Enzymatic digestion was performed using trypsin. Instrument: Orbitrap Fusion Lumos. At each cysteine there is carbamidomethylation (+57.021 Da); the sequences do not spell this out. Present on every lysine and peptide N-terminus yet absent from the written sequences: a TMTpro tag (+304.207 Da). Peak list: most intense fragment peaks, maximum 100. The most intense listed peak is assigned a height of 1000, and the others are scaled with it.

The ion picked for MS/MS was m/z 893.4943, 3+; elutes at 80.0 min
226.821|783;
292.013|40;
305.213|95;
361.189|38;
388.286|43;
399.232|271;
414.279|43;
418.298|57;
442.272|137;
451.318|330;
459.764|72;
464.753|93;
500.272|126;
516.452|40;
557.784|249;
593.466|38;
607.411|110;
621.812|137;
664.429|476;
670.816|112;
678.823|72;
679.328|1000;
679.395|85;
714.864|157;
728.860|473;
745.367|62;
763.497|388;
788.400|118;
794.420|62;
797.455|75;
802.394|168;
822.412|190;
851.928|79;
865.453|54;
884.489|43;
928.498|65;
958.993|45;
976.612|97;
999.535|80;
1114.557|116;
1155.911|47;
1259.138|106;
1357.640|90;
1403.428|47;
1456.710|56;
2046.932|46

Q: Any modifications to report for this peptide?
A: No reportable modification.

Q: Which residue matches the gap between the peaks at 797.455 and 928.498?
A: Between the peaks lies a gap of 131.043, matching methionine (M), for which the residue mass is 131.040.

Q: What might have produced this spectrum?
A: HGGLQMADQDVFVNVVGGVK
How sure: 0.99

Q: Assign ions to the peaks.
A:
y_1 451.32
y_3 607.41
y_4 664.43
y_5 763.50
y_7 976.61
b_1 442.27
b_5 797.46
b_5 2+ 399.23
b_6 928.50
b_6 2+ 464.75
b_7 999.54
b_7 2+ 500.27
b_8 1114.56
b_8 2+ 557.78
b_9 2+ 621.81
b_10 1357.64
b_10 2+ 679.33
b_11 1456.71
b_11 2+ 728.86
b_12 2+ 802.39
b_13 2+ 851.93
b_10-NH3 2+ 670.82
a_1 414.28
internal-FVN 361.19
cleaved tag 305.21